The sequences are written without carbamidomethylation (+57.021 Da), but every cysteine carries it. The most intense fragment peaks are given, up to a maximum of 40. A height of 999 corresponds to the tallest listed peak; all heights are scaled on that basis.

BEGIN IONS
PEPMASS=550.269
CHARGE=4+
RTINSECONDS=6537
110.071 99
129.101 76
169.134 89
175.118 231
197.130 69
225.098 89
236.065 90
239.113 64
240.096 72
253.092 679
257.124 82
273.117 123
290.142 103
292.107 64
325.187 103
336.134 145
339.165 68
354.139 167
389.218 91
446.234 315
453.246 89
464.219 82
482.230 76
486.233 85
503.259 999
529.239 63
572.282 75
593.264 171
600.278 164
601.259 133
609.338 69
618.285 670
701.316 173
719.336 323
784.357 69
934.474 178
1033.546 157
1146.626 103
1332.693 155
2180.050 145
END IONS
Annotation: 175.12 is y1 +R; 290.14 is y2 +D; 389.22 is y3 +V; 446.23 is y4 +G; 503.26 is y5 +G; 618.29 is y6 +N[+0.9840]; 719.34 is y7 +T; 253.09 is b2 +DH; 354.14 is b3 +T; 482.23 is b4 +K; 934.47 is b8; 1033.55 is b9 +V; 1146.63 is b10 +L; 609.34 is b11++ +A; 1332.69 is b12 +D; 273.12 is y2-NH3; 486.23 is y5-NH3; 600.28 is y6-H2O; 601.26 is y6-NH3; 701.32 is y7-H2O; 336.13 is b3-H2O; 464.22 is b4-H2O; 225.10 is a2; 169.13 is int PV-CO; 197.13 is int PV; 239.11 is int HT; 257.12 is int QQ; 325.19 is int PVQ; 453.25 is int PVQQ; 110.07 is immonium H
Interpretation: DHTKPVQQVLADM[+15.9949]TN[+0.9840]GGVDR
ID confidence: 0.99
Elemental formula: C90H148N28O34S | Intensity explained: 87%

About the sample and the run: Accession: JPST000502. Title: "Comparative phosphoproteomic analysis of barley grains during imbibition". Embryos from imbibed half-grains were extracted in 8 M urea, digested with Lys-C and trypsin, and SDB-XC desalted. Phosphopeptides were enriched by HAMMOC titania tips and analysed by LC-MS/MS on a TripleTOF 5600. Sample details: organism: Hordeum vulgare; strain: Golden Promise; material: embryo; extract: phosphopeptide enrichment (HAMMOC, titania). Proteolytic enzyme: trypsin. Analysis was carried out on TripleTOF 5600.